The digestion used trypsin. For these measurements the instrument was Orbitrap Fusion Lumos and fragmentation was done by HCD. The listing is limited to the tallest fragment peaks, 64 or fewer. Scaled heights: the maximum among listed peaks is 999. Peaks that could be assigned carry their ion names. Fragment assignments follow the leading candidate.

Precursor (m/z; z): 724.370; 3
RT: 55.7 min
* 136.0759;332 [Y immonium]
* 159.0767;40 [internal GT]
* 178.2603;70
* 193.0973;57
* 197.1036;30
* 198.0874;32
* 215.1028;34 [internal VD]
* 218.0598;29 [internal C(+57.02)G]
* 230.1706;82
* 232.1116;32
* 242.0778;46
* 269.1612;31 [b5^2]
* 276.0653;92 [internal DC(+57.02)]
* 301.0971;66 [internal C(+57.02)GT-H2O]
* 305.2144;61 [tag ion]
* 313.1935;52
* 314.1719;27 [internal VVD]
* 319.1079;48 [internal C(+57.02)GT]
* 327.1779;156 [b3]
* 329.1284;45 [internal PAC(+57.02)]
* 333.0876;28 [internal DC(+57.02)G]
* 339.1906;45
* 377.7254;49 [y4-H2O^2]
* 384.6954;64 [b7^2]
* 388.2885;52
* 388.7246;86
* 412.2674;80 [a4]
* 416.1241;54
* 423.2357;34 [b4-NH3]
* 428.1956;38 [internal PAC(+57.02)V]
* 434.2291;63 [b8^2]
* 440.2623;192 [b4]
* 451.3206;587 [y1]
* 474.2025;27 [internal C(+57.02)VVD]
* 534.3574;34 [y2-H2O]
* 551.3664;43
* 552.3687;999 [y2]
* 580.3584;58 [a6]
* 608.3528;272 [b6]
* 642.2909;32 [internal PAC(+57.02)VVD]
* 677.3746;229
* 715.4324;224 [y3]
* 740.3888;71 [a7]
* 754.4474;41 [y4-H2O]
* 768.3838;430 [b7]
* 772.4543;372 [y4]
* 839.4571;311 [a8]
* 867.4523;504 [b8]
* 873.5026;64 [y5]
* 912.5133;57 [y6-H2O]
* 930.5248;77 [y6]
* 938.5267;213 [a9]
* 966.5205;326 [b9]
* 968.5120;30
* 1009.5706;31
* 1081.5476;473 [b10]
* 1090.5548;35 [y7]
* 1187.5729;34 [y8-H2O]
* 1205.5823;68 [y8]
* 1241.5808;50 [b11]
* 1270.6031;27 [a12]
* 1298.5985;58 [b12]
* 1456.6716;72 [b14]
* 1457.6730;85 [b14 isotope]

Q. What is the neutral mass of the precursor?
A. Neutral mass: 2170.088 Da; formula: (m/z − 1.00728) × 3.

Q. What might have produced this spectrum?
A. (+42.01)-AGRLPAC(+57.02)VVDC(+57.02)GTGYTK(+304.21)
Estimated probability: 99%

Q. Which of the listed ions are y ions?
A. y1, y2, y3, y4, y5, y6, y7 and y8.